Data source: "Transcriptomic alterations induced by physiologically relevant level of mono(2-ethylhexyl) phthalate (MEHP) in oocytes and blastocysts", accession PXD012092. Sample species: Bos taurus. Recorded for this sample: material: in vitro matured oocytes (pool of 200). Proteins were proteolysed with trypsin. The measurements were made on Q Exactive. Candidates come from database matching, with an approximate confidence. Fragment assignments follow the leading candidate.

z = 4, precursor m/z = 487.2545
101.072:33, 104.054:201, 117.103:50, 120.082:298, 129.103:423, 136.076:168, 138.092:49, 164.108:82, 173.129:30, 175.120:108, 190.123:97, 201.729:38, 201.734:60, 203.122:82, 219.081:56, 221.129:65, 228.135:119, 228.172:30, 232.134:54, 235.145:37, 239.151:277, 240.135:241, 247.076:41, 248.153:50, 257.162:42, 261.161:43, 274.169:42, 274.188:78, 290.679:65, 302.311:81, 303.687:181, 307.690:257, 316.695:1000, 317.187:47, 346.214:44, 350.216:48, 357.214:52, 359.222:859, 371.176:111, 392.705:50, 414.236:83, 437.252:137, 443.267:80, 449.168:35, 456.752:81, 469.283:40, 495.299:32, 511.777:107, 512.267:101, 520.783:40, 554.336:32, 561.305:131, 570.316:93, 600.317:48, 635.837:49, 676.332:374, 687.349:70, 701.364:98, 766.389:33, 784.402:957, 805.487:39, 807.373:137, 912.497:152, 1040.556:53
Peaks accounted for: Q immonium = 101.072, M immonium = 104.054, F immonium = 120.082, Y immonium = 136.076, y1 = 175.120, internal-DM-CO = 219.081, internal-VQ = 228.135, b2 = 228.172, internal-DM = 247.076, y2-NH3 = 257.162, y2 = 274.188, b3 = 357.214, y6++ = 392.705, b4 = 414.236, y3 = 437.252, internal-EGFD = 449.168, y7++ = 456.752, y8-H2O++ = 511.777, y8-NH3++ = 512.267, y8++ = 520.783, b5 = 561.305, y9++ = 570.316, y4 = 600.317, y10++ = 635.837, b6 = 676.332, y5 = 687.349, y6-H2O = 766.389, y6 = 784.402, b7 = 807.373, y7 = 912.497, y8 = 1040.556
Top hit: KVEGFDMVQKPSYYVR (confident)
Calculated mass: 1944.9768 Da
Matched intensity: 46%
Bond coverage: 14 of 15
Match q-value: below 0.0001
Stretches of unproven order: K1-V2